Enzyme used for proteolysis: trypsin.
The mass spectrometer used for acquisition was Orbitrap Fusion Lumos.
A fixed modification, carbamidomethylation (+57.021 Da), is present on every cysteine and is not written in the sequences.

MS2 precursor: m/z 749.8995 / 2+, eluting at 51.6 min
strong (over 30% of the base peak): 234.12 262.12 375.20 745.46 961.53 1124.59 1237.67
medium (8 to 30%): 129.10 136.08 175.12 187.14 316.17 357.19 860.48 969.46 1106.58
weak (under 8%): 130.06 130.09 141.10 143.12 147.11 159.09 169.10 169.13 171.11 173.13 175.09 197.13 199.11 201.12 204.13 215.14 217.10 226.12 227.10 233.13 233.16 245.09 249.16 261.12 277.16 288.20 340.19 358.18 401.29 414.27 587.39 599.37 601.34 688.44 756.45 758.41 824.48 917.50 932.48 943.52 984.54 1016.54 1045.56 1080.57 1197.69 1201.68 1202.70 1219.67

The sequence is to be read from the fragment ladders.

The precursor m/z of 749.8995 at charge 2+ translates to a neutral mass of 1497.784 Da.

y ladder from the C-terminus, baseline water + proton = 19.018:
y1 175.12: +156.10 = R
y2 288.20: +113.08 = L/I
y3 401.29: +113.09 = L/I
y5 587.39: +186.10 = perhaps S + V (order unknown)
y6 688.44: +101.05 = T
y7 745.46: +57.02 = G
y8 860.48: +115.02 = a mass that would fit D
y9 961.53: +101.05 = T
y10 1124.59: +163.06 = Y
y11 1237.67: +113.08 = L/I
From the final y ion to the full peptide (MH+): 261.12 = perhaps F + N (order unknown)

The b ladder begins at 1.007 (a proton) and is read from the N-terminus:
b2 262.12: +261.11 = perhaps F + N (order unknown)
b3 375.20: +113.08 = L/I

These singly charged ions give only part of the sequence: (261.11 Da)LYT(115.02 Da)GT(186.10 Da)LLR. Each L may be isoleucine.

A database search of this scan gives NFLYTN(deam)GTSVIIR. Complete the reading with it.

NF accounts for the 261.11 gap (calc. 261.111).
N(deam) accounts for the 115.02 gap (calc. 115.027).
SV accounts for the 186.10 gap (calc. 186.100).
Whole peptide: calculated 1497.783 Da, measured 1497.784.

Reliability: 99%
Fragment annotation: [(1124.59, "y10"), (961.53, "y9"), (234.12, "a2"), (745.46, "y7"), (375.20, "b3"), (1237.67, "y11"), (262.12, "b2"), (860.48, "y8"), (136.08, "immonium Y"), (175.12, "y1"), (1106.58, "y10-H2O"), (357.19, "b3-H2O"), (587.39, "y5"), (249.16, "int LY-CO"), (358.18, "b3-NH3"), (943.52, "y9-H2O"), (288.20, "y2"), (688.44, "y6"), (245.09, "b2-NH3"), (401.29, "y3"), (1219.67, "y11-H2O"), (277.16, "int LY")]